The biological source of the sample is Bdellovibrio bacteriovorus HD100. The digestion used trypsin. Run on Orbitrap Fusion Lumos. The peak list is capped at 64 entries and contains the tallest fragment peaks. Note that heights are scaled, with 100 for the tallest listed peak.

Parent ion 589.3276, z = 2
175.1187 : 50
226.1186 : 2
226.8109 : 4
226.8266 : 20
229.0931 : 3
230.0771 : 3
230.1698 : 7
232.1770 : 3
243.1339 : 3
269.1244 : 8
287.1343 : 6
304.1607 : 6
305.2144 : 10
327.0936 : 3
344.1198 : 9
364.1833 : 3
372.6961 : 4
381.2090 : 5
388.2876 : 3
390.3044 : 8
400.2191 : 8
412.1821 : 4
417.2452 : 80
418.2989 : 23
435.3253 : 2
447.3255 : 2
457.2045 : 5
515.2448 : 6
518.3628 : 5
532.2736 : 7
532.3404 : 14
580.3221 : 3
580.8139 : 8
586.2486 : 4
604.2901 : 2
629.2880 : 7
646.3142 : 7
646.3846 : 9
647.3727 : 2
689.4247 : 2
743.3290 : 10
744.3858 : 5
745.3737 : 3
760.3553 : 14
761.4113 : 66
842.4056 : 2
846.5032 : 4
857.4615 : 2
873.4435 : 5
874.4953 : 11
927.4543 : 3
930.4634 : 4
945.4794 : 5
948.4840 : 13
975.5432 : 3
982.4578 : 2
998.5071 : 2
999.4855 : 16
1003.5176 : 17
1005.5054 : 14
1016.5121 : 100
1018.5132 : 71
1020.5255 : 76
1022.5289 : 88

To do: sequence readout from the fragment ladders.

Precursor (2+) at m/z 589.3276: neutral mass 1176.641 Da.

y series | from C-terminus | start H2O + H+ (19.018):
y1 175.1187: +156.1009 = R
y2 304.1607: +129.0420 = E
y3 417.2452: +113.0845 = L/I
y4 532.2736: +115.0284 = D
y5 646.3142: +114.0406 = N
y6 760.3553: +114.0411 = N
Interval from the last y ion to the full peptide (MH+): 417.29 = L/I with the terminal +304.21

From the N-terminus, the b series, with one proton (1.007) as its origin:
b1 418.2989: +417.2916 = L/I with the terminal +304.21
b2 532.3404: +114.0415 = N
b3 646.3846: +114.0442 = N
b4 761.4113: +115.0267 = D
b5 874.4953: +113.0840 = L/I
Subtract the last b ion from the whole peptide (MH+, less water): 285.14 = a gap (could be E + R, or V + W, in either order)

For the matched peptide, [+304.2071]-INNDLER, the calculated mass is 1176.642 Da. Caveat: nothing in these steps tells L from I.

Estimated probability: 0.99
What each peak is: {"y3": 417.2452, "b4": 761.4113, "y1": 175.1187, "b1": 418.2989, "b2": 532.3404, "y6": 760.3553, "b5": 874.4953, "tag ion": 305.2144, "y6-17": 743.3290, "b3": 646.3846, "internal NND": 344.1198, "precursor-17^2": 580.8139, "a1": 390.3044, "y3-17": 400.2191, "y5-17": 629.2880, "y4": 532.2736, "y5": 646.3142, "y2": 304.1607, "y2-17": 287.1343, "y4-17": 515.2448, "b4-17": 744.3858, "internal NNDL": 457.2045, "a5": 846.5032, "precursor-18^2": 580.3221, "b5-17": 857.4615}